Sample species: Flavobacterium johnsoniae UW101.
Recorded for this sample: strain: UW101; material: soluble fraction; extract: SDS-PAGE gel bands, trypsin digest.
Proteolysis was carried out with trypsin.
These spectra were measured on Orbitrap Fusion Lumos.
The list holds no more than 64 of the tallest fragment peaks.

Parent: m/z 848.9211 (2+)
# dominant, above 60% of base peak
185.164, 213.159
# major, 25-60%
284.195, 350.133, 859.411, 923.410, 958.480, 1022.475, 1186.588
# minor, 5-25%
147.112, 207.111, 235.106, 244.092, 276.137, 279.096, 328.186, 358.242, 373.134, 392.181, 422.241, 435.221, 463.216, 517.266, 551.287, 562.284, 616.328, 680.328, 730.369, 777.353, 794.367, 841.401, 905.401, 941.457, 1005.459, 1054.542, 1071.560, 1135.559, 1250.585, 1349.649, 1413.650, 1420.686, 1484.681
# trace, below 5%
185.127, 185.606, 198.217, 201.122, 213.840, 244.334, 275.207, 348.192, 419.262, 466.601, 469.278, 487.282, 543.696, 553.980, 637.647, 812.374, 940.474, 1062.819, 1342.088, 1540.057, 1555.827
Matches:
1. VLAYDIVENEEM[Oxidation]KK, firm, 99%
Modifications: oxidation on M12 | Molecular formula: C74H121N17O26S | Monoisotopic mass: 1695.8389 Da | Precursor mass error: -6.7 ppm | Intensity explained: 88% | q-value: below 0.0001 | From protein: D-isomer specific 2-hydroxyacid dehydrogenase, NAD-binding (Fjoh_1917, A5FIM6) | Organism: Flavobacterium johnsoniae
Interpreted peaks:
- y1, 147.11
- LA internal, 185.13
- a2, 185.16
- AY-CO internal, 207.11
- b2, 213.16
- AY internal, 235.11
- EN internal, 244.09
- y2, 275.21
- M[Oxidation]K internal, 276.14
- YD internal, 279.10
- b3, 284.20
- DIV internal, 328.19
- LAY internal, 348.19
- AYD internal, 350.13
- y3-CH4SO, 358.24
- ENE internal, 373.13
- YDI internal, 392.18
- y3, 422.24
- LAYD internal, 463.22
- y4-CH4SO, 487.28
- y4, 551.29
- b5, 562.28
- y5-CH4SO, 616.33
- y5, 680.33
- y6-CH4SO, 730.37
- y6, 794.37
- y7-CH4SO, 859.41
- y7-H2O, 905.40
- y7, 923.41
- y8-CH4SO, 958.48
- y8-NH3, 1005.46
- y8, 1022.48
- y9-CH4SO, 1071.56
- y9, 1135.56
- y10-CH4SO, 1186.59
- y10, 1250.59
- y11-CH4SO, 1349.65
- y11, 1413.65
- y12-CH4SO, 1420.69
- y12, 1484.68